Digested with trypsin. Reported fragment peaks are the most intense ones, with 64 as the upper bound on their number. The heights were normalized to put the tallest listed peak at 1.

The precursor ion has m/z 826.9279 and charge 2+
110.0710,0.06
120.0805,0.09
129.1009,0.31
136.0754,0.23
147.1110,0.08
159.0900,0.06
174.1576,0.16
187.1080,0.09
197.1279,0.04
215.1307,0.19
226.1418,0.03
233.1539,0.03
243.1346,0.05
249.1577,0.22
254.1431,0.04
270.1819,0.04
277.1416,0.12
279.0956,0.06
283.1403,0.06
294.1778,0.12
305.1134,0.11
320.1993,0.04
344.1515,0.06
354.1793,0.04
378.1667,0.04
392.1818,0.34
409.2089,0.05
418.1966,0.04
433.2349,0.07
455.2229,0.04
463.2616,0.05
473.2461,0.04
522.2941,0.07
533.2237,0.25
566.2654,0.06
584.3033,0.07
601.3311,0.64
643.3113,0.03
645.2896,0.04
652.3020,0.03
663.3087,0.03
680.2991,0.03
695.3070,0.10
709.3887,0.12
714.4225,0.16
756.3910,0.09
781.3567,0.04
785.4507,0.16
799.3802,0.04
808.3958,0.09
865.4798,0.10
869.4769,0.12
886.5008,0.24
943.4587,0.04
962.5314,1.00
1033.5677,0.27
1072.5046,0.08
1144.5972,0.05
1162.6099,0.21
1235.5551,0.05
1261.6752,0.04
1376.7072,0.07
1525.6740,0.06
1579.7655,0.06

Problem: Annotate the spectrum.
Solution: 601.3311 is y6, 392.1818 is b3, 129.1009 is y1-H2O, 1033.5677 is y10, 886.5008 is y9, 136.0754 is imm. Y, 249.1577 is a2, 1162.6099 is y11, 785.4507 is y8, 869.4769 is y9-NH3, 120.0805 is imm. F, 147.1110 is y1, 1376.7072 is y13, 584.3033 is y6-NH3, 283.1403 is internal-PAN, 279.0956 is internal-YD, 1144.5972 is y11-H2O, 1261.6752 is y12, 354.1793 is internal-PANA, 378.1667 is internal-YDV, 455.2229 is internal-PANAT

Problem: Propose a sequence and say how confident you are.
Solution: LYDVEFTALPANATK [confident]

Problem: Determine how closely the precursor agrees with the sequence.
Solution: The theoretical value, m/z 826.9301, yields a relative error of -2.7 ppm.

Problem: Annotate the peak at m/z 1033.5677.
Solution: Ion: y10. m/z: 1033.5677. Corresponds to the last 10 residues (FTALPANATK), charge 1+.

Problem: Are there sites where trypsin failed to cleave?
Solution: Count: 0.